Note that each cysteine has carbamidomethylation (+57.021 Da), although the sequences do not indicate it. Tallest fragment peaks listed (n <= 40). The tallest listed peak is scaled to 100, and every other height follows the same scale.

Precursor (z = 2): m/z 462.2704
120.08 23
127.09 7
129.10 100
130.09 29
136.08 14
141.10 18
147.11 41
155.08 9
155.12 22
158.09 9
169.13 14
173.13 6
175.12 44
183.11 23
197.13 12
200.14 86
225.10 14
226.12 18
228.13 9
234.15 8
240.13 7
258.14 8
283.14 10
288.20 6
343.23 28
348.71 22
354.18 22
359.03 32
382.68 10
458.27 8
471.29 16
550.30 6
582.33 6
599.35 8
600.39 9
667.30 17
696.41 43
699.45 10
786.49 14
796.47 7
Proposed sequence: NIPQGAPVK, firm
Precursor error: +2.8 ppm | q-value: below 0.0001 | Residues the ladder does not order: N1-I2, G5-A6, P7-V8
Peaks accounted for: 129.10 y1-H2O, 130.09 y1-NH3, 147.11 y1, 200.14 a2, 226.12 internal GAP, 228.13 b2, 283.14 internal PQG, 343.23 y3, 348.71 y7++, 354.18 internal PQGA, 471.29 y5, 550.30 internal PQGAPV, 582.33 y6-NH3, 599.35 y6, 696.41 y7

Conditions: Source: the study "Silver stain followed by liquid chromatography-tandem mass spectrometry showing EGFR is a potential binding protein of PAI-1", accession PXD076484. Sample origin: Homo sapiens. Conditions of this sample: strain: Panc-1; material: pancreatic ductal adenocarcinoma cells; treatment: pull-down with bait Flag-PAI-1; extract: anti-Flag immunoprecipitate. Proteins were subjected to digestion with trypsin. The instrument was Q Exactive Plus, and the fragmentation method was HCD.